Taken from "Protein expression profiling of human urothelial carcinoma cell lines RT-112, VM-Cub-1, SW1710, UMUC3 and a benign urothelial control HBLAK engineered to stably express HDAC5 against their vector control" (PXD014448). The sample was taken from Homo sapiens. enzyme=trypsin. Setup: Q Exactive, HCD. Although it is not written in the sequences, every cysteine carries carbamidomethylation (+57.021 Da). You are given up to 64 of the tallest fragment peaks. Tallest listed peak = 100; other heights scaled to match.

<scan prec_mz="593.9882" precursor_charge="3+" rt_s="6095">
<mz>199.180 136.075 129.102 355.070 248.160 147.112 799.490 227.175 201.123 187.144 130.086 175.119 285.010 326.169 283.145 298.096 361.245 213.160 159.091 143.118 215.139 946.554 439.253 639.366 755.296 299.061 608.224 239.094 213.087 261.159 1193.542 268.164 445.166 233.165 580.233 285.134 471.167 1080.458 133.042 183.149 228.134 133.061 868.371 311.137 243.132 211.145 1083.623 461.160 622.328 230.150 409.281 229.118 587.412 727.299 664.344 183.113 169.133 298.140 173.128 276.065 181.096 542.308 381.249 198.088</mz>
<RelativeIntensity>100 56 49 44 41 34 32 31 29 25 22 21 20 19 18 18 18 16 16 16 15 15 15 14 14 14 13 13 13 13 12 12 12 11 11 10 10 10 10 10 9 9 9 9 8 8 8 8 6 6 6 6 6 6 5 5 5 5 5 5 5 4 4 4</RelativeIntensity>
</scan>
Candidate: ILFYCHFPDLLLTK
Probability: 99%
Runners-up: none found
Mods: only the fixed ones; Formula: C87H130N18O20S; Intensity explained: 51%; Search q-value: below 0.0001; Source protein: Alpha-1,3/1,6-mannosyltransferase ALG2 (ALG2, Q9H553); Position in protein: 133-146; Protein's organism: Homo sapiens; Order not shown by the fragments: F3-Y4, P8-D9
Matched peaks: 147.112 = y1; 248.160 = y2; 361.245 = y3; 587.412 = y5; 799.490 = y7; 946.554 = y8; 1083.623 = y9; 542.308 = y9 2+; 622.328 = y10 2+; 227.175 = b2; 1193.542 = b9; 129.102 = y1-H2O; 130.086 = y1-NH3; 230.150 = y2-H2O; 199.180 = a2; 326.169 = int(PDL); 439.253 = int(PDLL); 445.166 = int(CHF); 461.160 = int(YCH); 471.167 = int(FYC); 608.224 = int(FYCH); 133.042 = C(cam) immonium; 136.075 = Y immonium